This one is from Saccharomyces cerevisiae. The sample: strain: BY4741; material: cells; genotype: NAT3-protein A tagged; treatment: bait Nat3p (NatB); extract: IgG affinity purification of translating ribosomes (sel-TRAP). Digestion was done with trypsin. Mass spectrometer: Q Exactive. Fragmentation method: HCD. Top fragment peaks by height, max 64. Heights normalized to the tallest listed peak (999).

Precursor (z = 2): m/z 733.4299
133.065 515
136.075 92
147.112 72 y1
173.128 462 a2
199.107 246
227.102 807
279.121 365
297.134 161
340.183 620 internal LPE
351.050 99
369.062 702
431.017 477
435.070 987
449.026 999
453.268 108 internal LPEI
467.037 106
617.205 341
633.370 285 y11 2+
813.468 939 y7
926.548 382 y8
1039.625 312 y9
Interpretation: SLPEILPLEVIDK, probability 90%
Formula: C68H116N14O21 | Explained intensity: 35% | Backbone bonds with an ion: 5 of 12 | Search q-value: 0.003 | From protein: LSM complex subunit LSM5 (LSM5, P40089) | Measured neutral mass: 1464.845 Da | Residues the ladder does not order: S1-L2, P3-E4, P7-D12